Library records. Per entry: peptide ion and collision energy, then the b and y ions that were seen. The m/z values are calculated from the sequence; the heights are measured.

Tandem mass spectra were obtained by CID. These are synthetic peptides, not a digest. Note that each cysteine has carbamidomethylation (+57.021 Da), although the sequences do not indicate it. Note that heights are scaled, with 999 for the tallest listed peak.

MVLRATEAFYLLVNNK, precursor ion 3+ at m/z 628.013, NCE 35
188.103	3	y3++
231.116	36	b2+
261.156	150	y2+
286.173	36	b5++
294.179	23	y5++
336.697	32	b6++
344.200	26	b3+
350.721	113	y6++
375.199	414	y3+
401.218	66	b7++
432.253	190	y7++
474.267	947	y4+
500.301	122	b4+
505.787	170	y8++
510.271	353	b9++
541.306	133	y9++
571.338	550	b5+
587.351	773	y5+
591.802	839	b10++
648.344	999	b11++
656.351	85	y11++
672.386	128	b6+
691.869	258	y12++
700.435	354	y6+
704.886	621	b12++
754.421	598	b13++
801.429	142	b7+
826.462	158	y14++
863.499	272	y7+
868.464	229	b15++
872.466	126	b8+
875.996	50	y15++
1010.567	70	y8+
1019.534	186	b9+
1081.604	45	y9+
1182.598	76	b10+
1295.682	31	b11+
1408.766	5	b12+

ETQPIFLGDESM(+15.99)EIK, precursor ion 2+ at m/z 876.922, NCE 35
260.197	4	y2+
359.156	50	b3+
389.239	15	y3+
456.209	7	b4+
536.275	33	y4+
569.293	41	b5+
592.779	5	y10++
623.307	78	y5+
697.847	774	y12++
716.361	108	b6+
752.349	83	y6+
761.877	275	y13++
812.400	129	y14++
829.445	244	b7+
867.376	180	y7+
886.467	15	b8+
924.398	999	y8+
1001.494	29	b9+
1037.482	550	y9+
1130.536	31	b10+
1184.550	656	y10+
1217.568	6	b11+
1297.634	22	y11+
1364.604	14	b12+
1394.687	703	y12+
1493.646	12	b13+
1522.746	2	y13+
1606.730	62	b14+

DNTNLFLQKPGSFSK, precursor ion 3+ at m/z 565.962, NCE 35
191.110	1	y3++
230.077	135	b2+
234.145	5	y2+
234.626	5	y4++
263.137	2	y5++
311.663	41	y6++
331.125	39	b3+
375.711	90	y7++
381.213	5	y3+
439.740	61	y8++
445.168	18	b4+
468.245	3	y4+
496.282	215	y9++
525.267	25	y5+
537.783	7	b9++
558.252	55	b5+
569.816	119	y10++
586.309	3	b10++
622.320	296	y6+
626.358	294	y11++
658.336	7	b12++
683.380	538	y12++
705.320	27	b6+
733.904	999	y13++
750.414	28	y7+
775.386	8	b14++
790.925	17	y14++
818.404	9	b7+
878.473	8	y8+
946.463	15	b8+
991.557	2	y9+
1074.558	1	b9+
1138.625	1	y10+
1228.632	1	b11+

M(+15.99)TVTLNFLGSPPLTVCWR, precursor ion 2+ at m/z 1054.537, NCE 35
348.159	17	b3+
361.198	21	y2+
449.206	11	b4+
521.229	194	y3+
558.287	12	y9++
562.291	25	b5+
620.297	54	y4+
643.340	9	y11++
676.333	49	b6+
721.345	124	y5+
823.402	55	b7+
830.437	20	y14++
834.429	11	y6+
930.495	44	y16++
931.482	70	y7+
936.486	72	b8+
993.507	65	b9+
1028.535	999	y8+
1080.539	98	b10+
1115.567	127	y9+
1172.588	397	y10+
1177.592	6	b11+
1285.672	111	y11+
1387.729	56	b13+
1432.741	53	y12+
1488.777	20	b14+
1546.783	112	y13+
1587.845	94	b15+
1659.868	21	y14+
1747.876	12	b16+
1760.915	37	y15+
1859.984	8	y16+
1961.031	3	y17+

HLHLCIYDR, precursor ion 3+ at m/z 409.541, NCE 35
175.119	454	y1+
194.608	28	b3++
227.108	31	y3++
251.150	241	b2+
283.650	50	y4++
290.146	119	y2+
331.166	596	b5++
363.666	315	y5++
388.209	716	b3+
420.208	233	y6++
453.209	844	y3+
469.239	74	b7++
488.737	64	y7++
501.293	199	b4+
526.753	599	b8++
545.279	242	y8++
566.293	999	y4+
661.324	199	b5+
726.324	340	y5+
774.408	52	b6+
839.408	29	y6+
937.471	2	b7+
1052.498	1	b8+

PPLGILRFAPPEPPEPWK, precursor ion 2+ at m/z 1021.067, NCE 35
308.197	1	b3+
333.192	5	y2+
365.218	3	b4+
430.245	82	y3+
478.302	18	b5+
483.300	2	b9++
559.287	13	y4+
574.293	5	y10++
580.353	10	b11++
591.386	16	b6+
644.874	18	b12++
656.340	42	y5+
693.401	15	b13++
741.927	19	b14++
747.488	54	b7+
753.393	618	y6+
782.420	9	y13++
806.448	71	b15++
854.975	23	b16++
867.472	34	y15++
882.436	27	y7+
894.556	50	b8+
924.014	60	y16++
948.014	125	b17++
965.593	578	b9+
972.541	87	y17++
979.488	74	y8+
1062.646	41	b10+
1076.541	573	y9+
1147.578	52	y10+
1159.699	15	b11+
1288.741	999	b12+
1294.647	51	y11+
1385.794	53	b13+
1450.748	37	y12+
1482.847	5	b14+
1563.832	24	y13+
1611.889	261	b15+
1676.916	6	y14+
1708.942	5	b16+
1733.937	8	y15+
1847.021	5	y16+
1895.021	6	b17+
1944.074	4	y17+

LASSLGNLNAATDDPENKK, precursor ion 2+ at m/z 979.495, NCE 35
272.160	1	b3+
275.208	1	y2+
359.193	7	b4+
389.251	63	y3+
472.277	10	b5+
509.246	11	y9++
518.293	22	y4+
529.298	10	b6+
601.786	10	y11++
615.346	999	y5+
643.341	26	b7+
658.328	8	y12++
715.350	14	y13++
730.373	253	y6+
743.860	50	y14++
756.425	65	b8+
800.402	62	y15++
843.918	85	y16++
845.400	82	y7+
870.468	66	b9+
887.434	180	y17++
906.442	46	b18++
922.953	96	y18++
941.505	82	b10+
946.448	210	y8+
1012.542	54	b11+
1017.485	191	y9+
1088.522	162	y10+
1113.590	22	b12+
1202.565	287	y11+
1228.617	148	b13+
1315.649	129	y12+
1343.644	420	b14+
1429.692	65	y13+
1440.697	2	b15+
1486.713	177	y14+
1569.739	56	b16+
1599.797	15	y15+
1683.782	11	b17+
1686.829	6	y16+
1773.861	5	y17+
1811.877	7	b18+
1844.898	1	y18+

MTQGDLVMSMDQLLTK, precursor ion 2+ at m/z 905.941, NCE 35
361.154	66	b3+
361.245	66	y3+
418.175	17	b4+
468.247	23	y8++
474.329	65	y4+
533.202	53	b5+
583.301	15	y10++
602.387	79	y5+
639.843	3	y11++
646.286	77	b6+
697.357	5	y12++
717.414	202	y6+
725.868	14	y13++
745.355	236	b7+
789.897	252	y14++
840.421	79	y15++
848.455	202	y7+
876.395	219	b8+
935.487	615	y8+
963.427	64	b9+
1066.527	999	y9+
1094.468	42	b10+
1165.596	419	y10+
1209.495	48	b11+
1278.680	123	y11+
1337.553	54	b12+
1393.707	44	y12+
1450.637	182	b13+
1450.728	182	y13+
1563.722	84	b14+
1578.787	10	y14+
1664.769	30	b15+
1679.834	1	y15+

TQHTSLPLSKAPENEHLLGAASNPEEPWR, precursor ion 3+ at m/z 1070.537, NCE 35
361.198	2	y2+
367.172	24	b3+
383.198	2	b7++
407.198	3	y6++
458.251	137	y3+
464.220	9	y7++
468.220	27	b4+
483.256	2	b9++
507.736	1	y8++
543.254	6	y9++
555.252	25	b5+
587.294	88	y4+
607.283	13	y11++
631.349	7	b12++
663.826	1	y12++
668.336	161	b6+
716.336	31	y5+
720.367	21	y13++
765.389	12	b7+
788.897	43	y14++
813.389	286	y6+
817.413	13	b15++
853.418	10	y15++
878.473	34	b8+
885.942	83	b16++
910.440	52	y16++
927.432	117	y7+
942.484	180	b17++
965.505	39	b9+
999.026	442	b18++
1014.464	246	y8+
1023.487	204	y18++
1027.537	150	b19++
1059.006	174	y19++
1063.055	7	b20++
1085.501	233	y9+
1093.600	31	b10+
1098.574	89	b21++
1123.053	46	y20++
1142.090	76	b22++
1156.538	127	y10+
1164.637	48	b11+
1166.569	74	y21++
1199.111	373	b23++
1213.560	523	y11+
1223.111	27	y22++
1247.638	17	b24++
1261.690	12	b12+
1271.638	999	y23++
1312.159	56	b25++
1326.644	379	y12+
1371.696	259	y25++
1376.680	284	b26++
1390.733	30	b13+
1422.220	260	y26++
1425.207	8	b27++
1439.728	133	y13+
1490.749	137	y27++
1504.775	15	b14+
1518.246	30	b28++
1554.779	2	y28++
1576.787	38	y14+
1633.818	38	b15+
1705.829	8	y15+
1770.877	4	b16+
1819.872	11	y16+
1883.961	1	b17+
1948.915	3	y17+
1997.045	1	b18+

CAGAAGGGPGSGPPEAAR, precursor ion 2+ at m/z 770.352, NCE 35
232.075	22	b2+
246.156	40	y2+
289.096	181	b3+
317.193	90	y3+
360.134	144	b4+
421.212	5	y9++
431.171	215	b5+
446.236	24	y4+
488.192	85	b6+
498.249	23	y11++
526.760	11	y12++
543.289	80	y5+
545.214	90	b7+
555.270	29	y13++
590.789	57	y14++
602.235	193	b8+
626.307	62	y15++
640.341	594	y6+
654.818	337	y16++
690.337	41	y17++
697.363	795	y7+
699.288	32	b9+
756.309	41	b10+
784.395	185	y8+
841.416	61	y9+
843.341	194	b11+
900.363	202	b12+
938.469	865	y10+
995.490	436	y11+
997.416	26	b13+
1052.512	363	y12+
1094.468	12	b14+
1109.533	999	y13+
1180.571	435	y14+
1223.511	77	b15+
1251.608	54	y15+
1294.548	66	b16+
1308.629	86	y16+
1365.585	99	b17+

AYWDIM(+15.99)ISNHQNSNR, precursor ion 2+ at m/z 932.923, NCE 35
289.162	22	y2+
376.194	28	y3+
421.187	20	b3+
490.237	102	y4+
536.214	36	b4+
618.295	117	y5+
624.279	64	b10++
649.298	31	b5+
665.320	150	y11++
688.309	209	b11++
745.330	55	b12++
755.354	157	y6+
796.333	33	b6+
845.868	68	b14++
869.397	999	y7+
897.405	207	y14++
909.417	96	b7+
956.429	363	y8+
996.450	31	b8+
1069.513	128	y9+
1216.549	120	y10+
1247.551	104	b10+
1329.633	43	y11+
1489.653	13	b12+
1576.685	63	b13+
1690.728	15	b14+

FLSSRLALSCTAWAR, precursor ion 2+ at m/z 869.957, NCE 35
246.156	11	y2+
261.160	22	b2+
348.192	38	b3+
388.227	18	b7++
426.195	22	y7++
432.235	64	y3+
435.224	17	b4+
488.285	15	b9++
503.272	78	y4+
518.256	13	y9++
568.300	27	b10++
591.325	207	b5+
604.320	104	y5+
654.342	59	b12++
696.364	122	y12++
704.409	67	b6+
739.880	125	y13++
747.382	112	b13++
764.351	165	y6+
775.446	161	b7+
782.901	108	b14++
796.422	111	y14++
851.383	999	y7+
888.530	125	b8+
964.467	312	y8+
975.562	78	b9+
1035.504	497	y9+
1135.593	73	b10+
1148.588	525	y10+
1236.641	82	b11+
1304.689	9	y11+
1307.678	270	b12+
1391.721	2	y12+
1478.753	40	y13+
1493.757	79	b13+
1564.794	198	b14+
1591.837	8	y14+